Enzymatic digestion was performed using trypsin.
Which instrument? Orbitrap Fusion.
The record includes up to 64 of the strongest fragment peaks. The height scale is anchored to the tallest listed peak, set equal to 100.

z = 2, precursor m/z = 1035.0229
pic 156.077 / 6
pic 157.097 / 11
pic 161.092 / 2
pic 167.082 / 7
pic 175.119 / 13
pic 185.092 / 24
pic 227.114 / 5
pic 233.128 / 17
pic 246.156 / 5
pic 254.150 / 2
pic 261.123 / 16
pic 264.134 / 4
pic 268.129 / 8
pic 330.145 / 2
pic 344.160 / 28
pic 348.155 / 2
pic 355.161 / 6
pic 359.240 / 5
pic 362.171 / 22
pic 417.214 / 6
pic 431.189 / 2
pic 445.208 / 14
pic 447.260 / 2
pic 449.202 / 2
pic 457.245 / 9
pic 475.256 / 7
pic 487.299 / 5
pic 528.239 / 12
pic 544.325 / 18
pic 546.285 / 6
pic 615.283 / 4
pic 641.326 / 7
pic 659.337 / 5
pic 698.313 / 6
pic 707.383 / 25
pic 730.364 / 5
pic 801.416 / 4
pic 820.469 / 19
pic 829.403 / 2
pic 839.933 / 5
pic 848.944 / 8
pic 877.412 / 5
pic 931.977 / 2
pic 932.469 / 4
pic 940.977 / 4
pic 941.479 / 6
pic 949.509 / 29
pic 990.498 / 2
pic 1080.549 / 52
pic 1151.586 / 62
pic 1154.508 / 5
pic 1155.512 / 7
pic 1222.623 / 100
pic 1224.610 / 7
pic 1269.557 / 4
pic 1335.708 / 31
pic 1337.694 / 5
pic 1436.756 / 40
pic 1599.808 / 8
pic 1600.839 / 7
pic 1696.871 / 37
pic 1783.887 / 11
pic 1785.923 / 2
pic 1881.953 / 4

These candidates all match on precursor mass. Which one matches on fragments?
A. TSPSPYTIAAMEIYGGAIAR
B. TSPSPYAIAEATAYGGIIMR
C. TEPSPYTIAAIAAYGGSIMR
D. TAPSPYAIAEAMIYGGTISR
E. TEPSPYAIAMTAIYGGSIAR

A
Ion matches (b and y): 17 for A, 7 for B, 1 for C, 2 for D and 3 for E.

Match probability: 0.99
Fragment ions:
157.097 int(SP-CO)
161.092 a2
167.082 int(SP-H2O)
175.119 y1
185.092 int(SP)
233.128 int(PY-CO)
246.156 y2
261.123 int(PY)
268.129 b3-H2O
330.145 int(SPY-H2O)
344.160 int(PYT-H2O)
348.155 int(SPY)
355.161 b4-H2O
359.240 y3
362.171 int(PYT)
445.208 int(PSPY)
449.202 int(SPYT)
475.256 int(PYTI)
487.299 y5
544.325 y6
615.283 b6-H2O
659.337 int(PSPYTI)
707.383 y7
820.469 y8
829.403 b8-H2O
839.933 y16-H2O(2+)
848.944 y16(2+)
931.977 y18-H2O(2+)
940.977 y18(2+)
941.479 y18(2+) M+1
949.509 y9
1080.549 y10
1151.586 y11
1222.623 y12
1335.708 y13
1436.756 y14
1599.808 y15
1696.871 y16